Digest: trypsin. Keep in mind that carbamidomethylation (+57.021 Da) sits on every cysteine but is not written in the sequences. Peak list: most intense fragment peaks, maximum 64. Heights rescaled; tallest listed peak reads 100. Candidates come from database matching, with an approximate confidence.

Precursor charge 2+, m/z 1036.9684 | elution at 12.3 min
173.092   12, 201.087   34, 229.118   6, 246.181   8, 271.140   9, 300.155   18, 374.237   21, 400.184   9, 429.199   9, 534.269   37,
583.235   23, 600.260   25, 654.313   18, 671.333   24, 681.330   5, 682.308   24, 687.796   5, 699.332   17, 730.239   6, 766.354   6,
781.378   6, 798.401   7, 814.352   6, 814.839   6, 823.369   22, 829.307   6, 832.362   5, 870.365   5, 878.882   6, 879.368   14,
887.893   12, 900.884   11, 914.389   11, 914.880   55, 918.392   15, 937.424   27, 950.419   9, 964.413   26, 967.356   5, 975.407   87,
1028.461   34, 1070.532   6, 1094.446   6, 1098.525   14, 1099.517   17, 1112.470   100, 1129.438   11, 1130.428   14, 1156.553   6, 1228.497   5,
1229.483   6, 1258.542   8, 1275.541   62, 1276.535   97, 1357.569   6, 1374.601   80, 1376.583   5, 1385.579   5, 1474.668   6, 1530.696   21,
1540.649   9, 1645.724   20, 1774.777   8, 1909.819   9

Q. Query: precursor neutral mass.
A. Neutral mass = 2 × (m/z − 1.00728) = 2071.922 Da.

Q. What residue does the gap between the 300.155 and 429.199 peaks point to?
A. The step is 129.044; glutamate (E) has residue mass 129.043 and matches it.

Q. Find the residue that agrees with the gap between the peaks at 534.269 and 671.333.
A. The two peaks differ by 137.064; this matches histidine (H), residue mass 137.059.

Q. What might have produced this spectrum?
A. AEVENGVVYHGSCHCGAVK
Chance of being right: 99%

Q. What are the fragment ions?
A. a2 at 173.09 | b2 at 201.09 | int EV at 229.12 | y2 at 246.18 | int NGV at 271.14 | b3 at 300.16 | y4 at 374.24 | int VENG at 400.18 | b4 at 429.20 | y5 at 534.27 | b6-NH3 at 583.24 | b6 at 600.26 | y6-NH3 at 654.31 | y6 at 671.33 | b7-H2O at 681.33 | b7-NH3 at 682.31 | y12++ at 687.80 | b7 at 699.33 | b8-NH3 at 781.38 | b8 at 798.40 | y15-NH3++ at 814.35 | y16-NH3++ at 878.88 | b17++ at 914.39 | y8 at 918.39 | y9 at 975.41 | parent-NH3++ at 1028.46 | a10 at 1070.53 | y10-H2O at 1094.45 | b10 at 1098.53 | y10 at 1112.47 | y11 at 1275.54 | y12-NH3 at 1357.57 | y12 at 1374.60 | b13-NH3 at 1385.58 | y14 at 1530.70 | b18-NH3 at 1909.82

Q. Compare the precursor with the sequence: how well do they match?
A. Computed m/z 1036.9675, giving +0.9 ppm error.

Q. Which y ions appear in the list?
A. y2, y4, y5, y6, y8, y9, y10, y11, y12 and y14.